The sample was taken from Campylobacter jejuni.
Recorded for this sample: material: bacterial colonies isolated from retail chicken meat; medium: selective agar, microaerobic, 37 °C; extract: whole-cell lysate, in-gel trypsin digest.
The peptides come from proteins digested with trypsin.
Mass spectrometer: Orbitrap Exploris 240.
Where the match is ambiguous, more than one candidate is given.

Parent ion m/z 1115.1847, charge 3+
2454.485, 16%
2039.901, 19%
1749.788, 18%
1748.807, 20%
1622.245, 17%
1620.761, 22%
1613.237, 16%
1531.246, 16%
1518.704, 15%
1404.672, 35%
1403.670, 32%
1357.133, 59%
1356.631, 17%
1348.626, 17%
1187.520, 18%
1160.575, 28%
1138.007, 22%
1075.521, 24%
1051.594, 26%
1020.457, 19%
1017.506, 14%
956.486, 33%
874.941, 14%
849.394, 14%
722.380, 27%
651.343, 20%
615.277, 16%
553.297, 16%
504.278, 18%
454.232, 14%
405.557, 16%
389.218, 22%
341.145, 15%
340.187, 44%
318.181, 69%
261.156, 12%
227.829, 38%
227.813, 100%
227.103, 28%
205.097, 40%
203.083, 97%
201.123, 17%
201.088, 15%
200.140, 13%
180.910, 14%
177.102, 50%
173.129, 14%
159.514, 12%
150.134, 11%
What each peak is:
ion	m/z
y2 +NK	261.16
y4 +DK	504.28
y5 +F	651.34
y6 +A	722.38
y8 +SF	956.49
y10 +GF	1160.58
y13 +GGE	1403.67
y14 +D	1518.70
y18	2039.90
y18^2	1020.46
y24^2	1356.63
b2 +GF	205.10
b3 +L	318.18
b4 +A	389.22
b6-NH3	615.28
a2	177.10
internal PEL	340.19
internal ENP	341.15
internal NPEL	454.23
y13 13C	1404.67
Peptide call: GFLAENPELVSFYQETDGGEGFSFAFDKNK
Estimated confidence: 0.90
Alternatives: none
Mods: none | Elemental formula: C153H215N35O50 | Calculated mass: 3342.5357 Da | Precursor error: -1.0 ppm | Cleavages seen: 13 of 29 | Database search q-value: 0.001 | Protein: Probable histidine-binding protein (hisJ, Q46125) | Order not shown by the fragments: G1-F2, E5-N6, P7-F12, Y13-T16, G18-E20, G21-F22, S23-F24, D27-K28, N29-K30